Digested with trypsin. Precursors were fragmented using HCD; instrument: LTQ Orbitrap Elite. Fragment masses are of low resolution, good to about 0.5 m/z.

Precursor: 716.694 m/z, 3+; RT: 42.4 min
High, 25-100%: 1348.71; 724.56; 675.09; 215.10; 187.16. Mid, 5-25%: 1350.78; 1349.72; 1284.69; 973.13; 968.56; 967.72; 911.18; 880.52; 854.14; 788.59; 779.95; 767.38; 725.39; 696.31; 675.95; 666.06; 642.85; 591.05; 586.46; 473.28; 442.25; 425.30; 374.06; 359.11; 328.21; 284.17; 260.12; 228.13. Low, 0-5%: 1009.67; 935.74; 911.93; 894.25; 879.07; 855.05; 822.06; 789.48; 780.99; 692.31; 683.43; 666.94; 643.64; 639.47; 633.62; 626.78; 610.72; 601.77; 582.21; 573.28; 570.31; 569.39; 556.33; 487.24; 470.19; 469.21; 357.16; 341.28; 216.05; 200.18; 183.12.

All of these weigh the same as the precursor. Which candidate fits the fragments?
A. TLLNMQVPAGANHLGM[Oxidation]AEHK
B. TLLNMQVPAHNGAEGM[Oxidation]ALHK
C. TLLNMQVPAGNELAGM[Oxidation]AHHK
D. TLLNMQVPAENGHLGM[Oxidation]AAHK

C, peptide TLLNMQVPAGNELAGM[Oxidation]AHHK.

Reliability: very strong
Peak identities:
ion	m/z
a2	187.16
b2	215.10
y2	284.17
b3	328.21
b4-NH3	425.30
b4	442.25
b5-NH3	556.33
b5	573.28
y13-H2O++	666.06
y13++	675.09
y6	696.31
y14++	724.56
y7	767.38
y15++	788.59
y16++	854.14
y17++	911.18
y18++	967.72
y13	1348.71
y13 isotope	1349.72